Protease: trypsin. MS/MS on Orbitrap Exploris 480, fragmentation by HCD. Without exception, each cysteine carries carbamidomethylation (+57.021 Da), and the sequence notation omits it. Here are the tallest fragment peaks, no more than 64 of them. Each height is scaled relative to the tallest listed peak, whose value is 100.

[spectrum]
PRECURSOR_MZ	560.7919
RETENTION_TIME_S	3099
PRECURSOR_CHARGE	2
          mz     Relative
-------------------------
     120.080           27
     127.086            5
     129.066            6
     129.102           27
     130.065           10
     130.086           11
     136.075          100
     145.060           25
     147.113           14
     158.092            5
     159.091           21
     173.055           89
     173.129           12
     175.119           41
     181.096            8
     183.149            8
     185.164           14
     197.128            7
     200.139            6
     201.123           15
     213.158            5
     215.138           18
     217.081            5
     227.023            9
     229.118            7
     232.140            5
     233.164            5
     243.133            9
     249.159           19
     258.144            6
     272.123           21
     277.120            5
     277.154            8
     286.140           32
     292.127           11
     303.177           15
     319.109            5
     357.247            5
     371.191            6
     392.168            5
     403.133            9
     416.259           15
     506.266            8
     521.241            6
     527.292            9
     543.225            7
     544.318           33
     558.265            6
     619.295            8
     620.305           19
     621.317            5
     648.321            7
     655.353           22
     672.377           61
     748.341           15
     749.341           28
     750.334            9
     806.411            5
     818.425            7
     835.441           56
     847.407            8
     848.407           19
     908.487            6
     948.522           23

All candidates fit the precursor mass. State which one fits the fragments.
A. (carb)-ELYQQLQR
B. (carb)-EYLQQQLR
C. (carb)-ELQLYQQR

Option A, (carb)-ELYQQLQR. The b and y ions that match come to 9 for A, 6 for B and 7 for C.

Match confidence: 90%
Assigned peaks: y1 at 175.119, y2 at 303.177, y3 at 416.259, y4 at 544.318, y5 at 672.377, y6 at 835.441, y7 at 948.522, b1 at 173.055, b2 at 286.140, y1-NH3 at 158.092, y4-NH3 at 527.292, y5-NH3 at 655.353, a1 at 145.060, a2 at 258.144, int(LY-CO) at 249.159, int(LY) at 277.154, int(YQ) at 292.127, imm(Y) at 136.075